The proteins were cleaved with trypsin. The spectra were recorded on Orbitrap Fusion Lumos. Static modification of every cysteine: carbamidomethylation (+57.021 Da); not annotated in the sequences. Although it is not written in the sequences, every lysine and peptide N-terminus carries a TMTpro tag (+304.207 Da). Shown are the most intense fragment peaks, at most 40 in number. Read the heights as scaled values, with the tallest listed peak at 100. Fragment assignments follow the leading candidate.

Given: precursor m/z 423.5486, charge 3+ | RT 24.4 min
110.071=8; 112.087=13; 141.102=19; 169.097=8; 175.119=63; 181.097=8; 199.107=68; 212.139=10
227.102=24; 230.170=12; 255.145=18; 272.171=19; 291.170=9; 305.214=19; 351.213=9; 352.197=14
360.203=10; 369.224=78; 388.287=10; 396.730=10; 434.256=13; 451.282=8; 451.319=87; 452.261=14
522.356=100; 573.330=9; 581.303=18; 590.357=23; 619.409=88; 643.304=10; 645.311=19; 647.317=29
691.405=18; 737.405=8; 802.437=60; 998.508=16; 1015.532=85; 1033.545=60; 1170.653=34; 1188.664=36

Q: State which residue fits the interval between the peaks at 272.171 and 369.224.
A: The residue mass of proline (P) is 97.053, which matches the gap of 97.053.

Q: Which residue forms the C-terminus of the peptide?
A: Arginine, i.e. R.

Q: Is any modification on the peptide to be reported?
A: Yes (phosphorylation on T4).

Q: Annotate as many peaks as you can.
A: y1 (175.119), y2 (272.171), y3 (369.224), b1 (434.256), b2 (590.357), b3^2 (360.203), y2-17 (255.145), y3-18 (351.213), y3-17 (352.197), y4-98 (452.261), y5-98 (581.303), y6-98 (737.405), b2-17 (573.330), b4-98 (802.437), a3 (691.405), imm. R-17 (112.087), cleaved tag (305.214)

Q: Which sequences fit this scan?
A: ERET[Phospho]PPR
Chance of being right: 99%

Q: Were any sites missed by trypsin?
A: The enzyme failed to cut after R2, giving a count of 1.

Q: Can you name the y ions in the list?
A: y1, y2 and y3.